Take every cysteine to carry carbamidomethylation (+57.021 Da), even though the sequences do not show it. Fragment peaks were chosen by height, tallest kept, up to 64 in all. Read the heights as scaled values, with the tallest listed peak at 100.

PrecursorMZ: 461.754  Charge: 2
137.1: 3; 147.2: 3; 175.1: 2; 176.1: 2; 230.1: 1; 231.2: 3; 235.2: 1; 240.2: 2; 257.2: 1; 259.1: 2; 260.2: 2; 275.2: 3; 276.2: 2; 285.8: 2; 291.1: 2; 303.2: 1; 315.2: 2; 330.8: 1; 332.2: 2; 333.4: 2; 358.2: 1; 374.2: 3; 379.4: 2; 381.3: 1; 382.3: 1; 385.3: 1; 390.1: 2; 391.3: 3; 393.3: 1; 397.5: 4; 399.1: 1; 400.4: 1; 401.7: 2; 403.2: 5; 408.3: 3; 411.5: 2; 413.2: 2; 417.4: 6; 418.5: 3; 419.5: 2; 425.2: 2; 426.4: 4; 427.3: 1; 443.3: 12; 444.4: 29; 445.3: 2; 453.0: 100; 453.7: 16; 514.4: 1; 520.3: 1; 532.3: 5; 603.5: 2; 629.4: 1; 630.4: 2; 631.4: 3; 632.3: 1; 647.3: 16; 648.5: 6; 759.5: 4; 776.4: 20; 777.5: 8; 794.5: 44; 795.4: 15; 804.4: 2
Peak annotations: 147.2 y1 +K, 275.2 y2 +K, 403.2 y3 +Q, 532.3 y4 +E, 647.3 y5 +D, 794.5 y6 +F, 276.2 b2 +KF, 391.3 b3 +D, 776.4 b6 +EQK, 374.2 b3-17, 631.4 b5-17, 759.5 b6-17, 453.0 prec-18^2+, 632.3 b5-17 isotope, 648.5 y5 isotope, 777.5 b6 isotope, 795.4 y6 isotope
Rank 1: KFDEQKK
Confidence in the match: 99%
Other possibilities: n/a
Mods: none
Elemental formula: C41H67N11O13
Species: Staphylococcus aureus
Neutral mass: 921.493 Da
Stretches of unproven order: none

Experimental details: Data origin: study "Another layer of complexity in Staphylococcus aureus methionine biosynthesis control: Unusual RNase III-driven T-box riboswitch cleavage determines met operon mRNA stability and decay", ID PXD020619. Taxon: Staphylococcus aureus subsp. aureus str. Newman. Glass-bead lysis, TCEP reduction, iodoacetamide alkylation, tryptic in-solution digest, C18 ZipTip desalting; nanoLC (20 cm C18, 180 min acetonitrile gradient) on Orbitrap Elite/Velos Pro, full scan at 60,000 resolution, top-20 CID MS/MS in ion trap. Proteolysis was carried out with trypsin. Note that fragmentation was by CID. Fragment m/z values are accurate only to about 0.5.